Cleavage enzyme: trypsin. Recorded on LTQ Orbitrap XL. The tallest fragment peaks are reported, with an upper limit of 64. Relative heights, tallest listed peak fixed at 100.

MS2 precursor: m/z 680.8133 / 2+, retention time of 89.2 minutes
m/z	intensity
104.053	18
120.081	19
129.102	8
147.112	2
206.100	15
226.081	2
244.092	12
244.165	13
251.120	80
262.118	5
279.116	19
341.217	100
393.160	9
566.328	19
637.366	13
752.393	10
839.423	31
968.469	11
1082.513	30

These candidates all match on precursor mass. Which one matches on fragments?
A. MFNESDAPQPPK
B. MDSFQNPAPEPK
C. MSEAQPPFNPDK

Answer: A, MFNESDAPQPPK. b and y ion matches: 11 for A, 3 for B and 1 for C.

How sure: 0.99
Labelled peaks: [(104.053, "imm. M"), (120.081, "imm. F"), (129.102, "y1-18"), (147.112, "y1"), (226.081, "int NE-18"), (244.092, "int NE"), (244.165, "y2"), (251.120, "a2"), (262.118, "int FN"), (279.116, "b2"), (341.217, "y3"), (393.160, "b3"), (566.328, "y5"), (637.366, "y6"), (752.393, "y7"), (839.423, "y8"), (968.469, "y9"), (1082.513, "y10")]